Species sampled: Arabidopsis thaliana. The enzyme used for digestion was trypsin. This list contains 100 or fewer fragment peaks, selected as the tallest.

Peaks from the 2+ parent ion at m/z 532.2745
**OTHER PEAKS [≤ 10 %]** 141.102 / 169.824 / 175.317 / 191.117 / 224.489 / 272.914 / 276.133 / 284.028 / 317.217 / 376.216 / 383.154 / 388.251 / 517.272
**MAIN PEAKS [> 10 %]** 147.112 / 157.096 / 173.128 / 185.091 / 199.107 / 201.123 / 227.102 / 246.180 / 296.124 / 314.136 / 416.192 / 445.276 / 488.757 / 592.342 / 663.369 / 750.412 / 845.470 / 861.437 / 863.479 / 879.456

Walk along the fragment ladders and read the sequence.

A neutral mass of 1062.534 Da follows from the precursor at m/z 532.2745 with charge 2+.

y ladder (C-terminus first), start = water + proton (19.018):
y1 147.112: +128.094 = K
y2 246.180: +99.068 = V
y3 317.217: +71.037 = A
y4 388.251: +71.034 = A
y5 445.276: +57.025 = G
y6 592.342: +147.066 = F
y8 750.412: +158.070 = a mass that would fit A + S, or G + T
y9 879.456: +129.044 = E
Beyond the last y ion, up to the whole peptide (MH+): 184.09 = a mass that would fit P + S

Take a proton (1.007) as the start and read the b series from the N-terminus:
b2 185.091: +184.084 = a mass that would fit P + S
b3 314.136: +129.045 = E

Partial sequence: (184.084 Da)E(158.070 Da)FGAAVK.

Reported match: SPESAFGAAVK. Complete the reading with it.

184.084 Da is SP, whose residues add up to 184.085.
158.070 Da is SA, whose residues add up to 158.069.
The peptide's calculated mass is 1062.535 Da.

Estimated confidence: almost certain, 99%
Identified fragments:
mz,ion
147.11,y1
157.10,a2
185.09,b2
199.11,int. PE-CO
227.10,int. PE
246.18,y2
276.13,int. AFG
296.12,b3-H2O
314.14,b3
317.22,y3
383.15,b4-H2O
388.25,y4
445.28,y5
488.76,y10(2+)
592.34,y6
750.41,y8
861.44,y9-H2O
879.46,y9